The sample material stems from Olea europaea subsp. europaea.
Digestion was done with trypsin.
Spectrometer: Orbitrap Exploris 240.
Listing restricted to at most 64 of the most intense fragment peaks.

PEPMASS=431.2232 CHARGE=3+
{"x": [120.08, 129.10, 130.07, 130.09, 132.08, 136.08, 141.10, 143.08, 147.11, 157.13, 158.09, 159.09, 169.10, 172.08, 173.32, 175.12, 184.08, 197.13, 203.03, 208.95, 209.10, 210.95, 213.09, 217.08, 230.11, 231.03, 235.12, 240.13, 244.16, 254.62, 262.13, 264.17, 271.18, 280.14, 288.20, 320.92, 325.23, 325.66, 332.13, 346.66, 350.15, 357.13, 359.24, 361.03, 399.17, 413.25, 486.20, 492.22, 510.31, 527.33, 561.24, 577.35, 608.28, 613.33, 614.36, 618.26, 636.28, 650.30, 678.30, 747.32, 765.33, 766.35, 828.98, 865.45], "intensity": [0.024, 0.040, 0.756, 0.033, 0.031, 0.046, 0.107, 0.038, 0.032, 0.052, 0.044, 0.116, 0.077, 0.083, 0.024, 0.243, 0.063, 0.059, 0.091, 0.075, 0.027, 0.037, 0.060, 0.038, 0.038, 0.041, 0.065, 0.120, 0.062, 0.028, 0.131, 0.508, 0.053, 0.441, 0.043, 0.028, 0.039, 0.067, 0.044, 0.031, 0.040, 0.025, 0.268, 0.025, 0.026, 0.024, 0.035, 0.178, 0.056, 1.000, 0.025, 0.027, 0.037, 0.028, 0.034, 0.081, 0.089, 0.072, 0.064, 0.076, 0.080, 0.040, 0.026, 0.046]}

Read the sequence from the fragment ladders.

The neutral mass calculated from the precursor m/z 431.2232 and charge 3+ is 1290.648 Da.

y series, C-terminal residue first, counted from water plus a proton (19.018):
y1 175.12: +156.10 = R
y2 288.20: +113.08 = L/I
y3 359.24: +71.04 = A
y5 527.33: +168.09 = perhaps A + P (order unknown)
y6 614.36: +87.03 = S
From the end of the y ladder to the whole peptide (MH+): 677.30 = a gap, not read here

Beginning at a proton (1.007), read the b ions from the N-terminus:
b2 143.08: +142.07 = possibly A + A
b3 280.14: +137.06 = H
b5 492.22: +212.08 = perhaps D + P (order unknown)
b6 678.30: +186.08 = W
b7 765.33: +87.03 = S

The steps fix [142.07]H[212.08]WS[168.09]ALR, where a mass stands for residues that they leave open. Read L as L or I.

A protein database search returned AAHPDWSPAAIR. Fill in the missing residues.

- AA: calculated 142.074, observed 142.07
- PD: calculated 212.080, observed 212.08
- PA: calculated 168.090, observed 168.09
Peptide mass: 1290.647 Da (calculated).

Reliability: secure, 99%
Fragment assignments: y1 at 175.12, y2 at 288.20, y3 at 359.24, y5 at 527.33, y5++ at 264.17, y6 at 614.36, b2 at 143.08, b3 at 280.14, b5 at 492.22, b6 at 678.30, b7 at 765.33, y1-NH3 at 158.09, y2-NH3 at 271.18, y4-NH3 at 413.25, y5-NH3 at 510.31, b3-H2O at 262.13, b7-H2O at 747.32, a6 at 650.30, internal-PA-CO at 141.10, internal-PA at 169.10, internal-AH at 209.10, internal-PD at 213.09, internal-HP at 235.12, internal-PAA at 240.13, internal-HPD at 350.15, internal-PDW at 399.17, internal-PDWS at 486.20, imm. W at 159.09